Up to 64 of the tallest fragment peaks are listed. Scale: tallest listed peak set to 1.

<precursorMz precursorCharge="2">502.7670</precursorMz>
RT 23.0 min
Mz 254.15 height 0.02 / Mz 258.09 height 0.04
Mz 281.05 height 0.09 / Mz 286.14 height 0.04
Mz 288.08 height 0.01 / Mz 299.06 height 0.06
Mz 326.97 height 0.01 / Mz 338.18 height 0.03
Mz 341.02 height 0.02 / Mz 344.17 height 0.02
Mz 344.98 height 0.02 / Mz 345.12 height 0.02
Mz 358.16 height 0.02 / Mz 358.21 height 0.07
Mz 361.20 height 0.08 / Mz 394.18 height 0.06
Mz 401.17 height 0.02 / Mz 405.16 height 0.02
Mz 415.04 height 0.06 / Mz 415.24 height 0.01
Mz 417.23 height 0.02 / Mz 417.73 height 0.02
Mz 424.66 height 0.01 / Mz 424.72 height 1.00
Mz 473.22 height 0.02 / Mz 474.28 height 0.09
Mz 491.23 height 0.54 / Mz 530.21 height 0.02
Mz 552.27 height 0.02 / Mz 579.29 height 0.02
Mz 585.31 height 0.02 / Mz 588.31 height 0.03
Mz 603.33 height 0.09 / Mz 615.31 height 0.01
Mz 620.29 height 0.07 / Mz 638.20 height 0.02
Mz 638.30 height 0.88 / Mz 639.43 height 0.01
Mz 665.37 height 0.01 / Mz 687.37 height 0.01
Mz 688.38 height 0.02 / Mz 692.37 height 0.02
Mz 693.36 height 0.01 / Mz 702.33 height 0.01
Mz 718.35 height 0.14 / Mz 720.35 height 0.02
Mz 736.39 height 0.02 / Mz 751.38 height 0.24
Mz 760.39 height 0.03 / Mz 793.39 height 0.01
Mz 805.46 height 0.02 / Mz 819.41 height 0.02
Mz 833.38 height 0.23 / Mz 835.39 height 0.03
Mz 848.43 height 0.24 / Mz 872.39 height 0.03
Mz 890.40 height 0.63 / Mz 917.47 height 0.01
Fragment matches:
394.18: y3 +C[+57.0215]SK
491.23: y4 +P
638.30: y5 +F
751.38: y6 +I
848.43: y7 +P
424.72: y7^2+
254.15: b3 +GVP
473.22: y4-18
620.29: y5-18
258.09: int(PC[+57.0215])
345.12: int(PC[+57.0215]S)
358.21: int(PIF)
405.16: int(FPC[+57.0215])
702.33: int(PIFPC[+57.0215]S)
Putative peptide: GVPIFPC[+57.0215]SK, 0.99
Calculated monoisotopic mass: 1003.5161 Da
Backbone bonds with an ion: 5 of 8
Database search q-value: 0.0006
Source protein: Cyclic nucleotide-binding domain protein (MXAN_6248, Q1CYZ6)
Residues: 379-387
Likely interfering peptide: LGDDELWR, 2+, precursor 502.25. Ions: b3 286.14, y2 361.20, b4 401.17, y3 474.28, b5 530.21, y4 603.33, y5 718.35, y6 833.38, y7 890.40

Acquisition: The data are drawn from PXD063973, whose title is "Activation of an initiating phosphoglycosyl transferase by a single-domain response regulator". The sample is from Myxococcus xanthus DK 1622. The sample: strain: DK1622 background; material: cells. For digestion, trypsin was used. The instrument in this experiment was Orbitrap Exploris 480; ions were fragmented by HCD.